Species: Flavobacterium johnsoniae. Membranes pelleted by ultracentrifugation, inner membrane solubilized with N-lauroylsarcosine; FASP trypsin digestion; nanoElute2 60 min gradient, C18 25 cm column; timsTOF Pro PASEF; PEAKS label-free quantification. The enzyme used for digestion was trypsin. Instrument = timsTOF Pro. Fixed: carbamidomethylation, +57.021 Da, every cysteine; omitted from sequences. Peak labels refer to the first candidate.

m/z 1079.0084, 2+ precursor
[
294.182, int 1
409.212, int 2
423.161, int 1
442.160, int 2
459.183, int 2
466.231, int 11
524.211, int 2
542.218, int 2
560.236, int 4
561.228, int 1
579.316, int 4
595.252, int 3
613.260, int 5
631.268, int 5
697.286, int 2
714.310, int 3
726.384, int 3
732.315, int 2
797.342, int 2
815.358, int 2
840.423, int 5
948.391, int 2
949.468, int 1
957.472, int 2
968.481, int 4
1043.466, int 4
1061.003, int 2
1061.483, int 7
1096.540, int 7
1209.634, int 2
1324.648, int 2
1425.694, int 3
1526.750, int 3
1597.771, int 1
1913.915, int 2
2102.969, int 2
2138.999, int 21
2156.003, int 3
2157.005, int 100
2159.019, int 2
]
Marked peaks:
294.182  y2
409.212  y3
442.160  b4-NH3
459.183  b4
466.231  y4
542.218  b5-H2O
560.236  b5
579.316  y5
613.260  b6-H2O
631.268  b6
714.310  b7-H2O
726.384  y6
732.315  b7
815.358  b8-H2O
840.423  y7
948.391  b9
957.472  y17^2
968.481  y8
1043.466  b10-H2O
1061.483  b10
1096.540  y9
1209.634  y10
1324.648  y11
1425.694  y12
1526.750  y13
1597.771  y14
1913.915  y17
2157.005  precursor
Putative peptide: ENSQTATTDIQQNFIGDFK [99%]
Theoretical neutral mass: 2156.0022 Da
Matched intensity: 82%